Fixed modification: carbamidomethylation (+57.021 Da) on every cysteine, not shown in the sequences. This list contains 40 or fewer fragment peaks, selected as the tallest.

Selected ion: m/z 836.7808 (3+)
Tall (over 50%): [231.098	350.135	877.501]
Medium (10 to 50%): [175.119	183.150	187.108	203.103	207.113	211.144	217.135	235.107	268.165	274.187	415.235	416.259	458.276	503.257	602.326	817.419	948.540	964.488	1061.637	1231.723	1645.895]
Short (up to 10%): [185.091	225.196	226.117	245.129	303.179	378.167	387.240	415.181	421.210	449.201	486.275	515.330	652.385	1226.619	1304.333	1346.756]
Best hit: TEFPLGFAPTTDGLLAPQHVIQR (firm, 99%)
Modified residues: none; Molecular formula: C115H178N30O33; Calculated monoisotopic mass: 2507.3173 Da; Share of listed intensity explained: 64%; Neutral mass: 2507.321 Da
Identified fragments: {"y1": 175.119, "y2": 303.179, "y3": 416.259, "y4": 515.330, "y5": 652.385, "y7": 877.501, "y8": 948.540, "y9": 1061.637, "y11": 1231.723, "y12": 1346.756, "y15": 1645.895, "b2": 231.098, "b3": 378.167, "a2": 203.103, "PL-CO internal": 183.150, "PL internal": 211.144, "FP-CO internal": 217.135, "PQ internal": 226.117, "FP internal": 245.129, "PLG internal": 268.165, "PTTD internal": 415.181, "FPLG internal": 415.235}

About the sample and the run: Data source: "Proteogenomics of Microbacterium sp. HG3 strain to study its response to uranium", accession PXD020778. Species sampled: Microbacterium sp. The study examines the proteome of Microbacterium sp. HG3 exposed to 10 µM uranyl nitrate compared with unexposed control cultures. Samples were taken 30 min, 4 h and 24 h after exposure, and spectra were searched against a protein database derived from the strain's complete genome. Experimental condition: strain: HG3. Protein digestion was performed with trypsin. The experiment used Q Exactive HF as its mass spectrometer.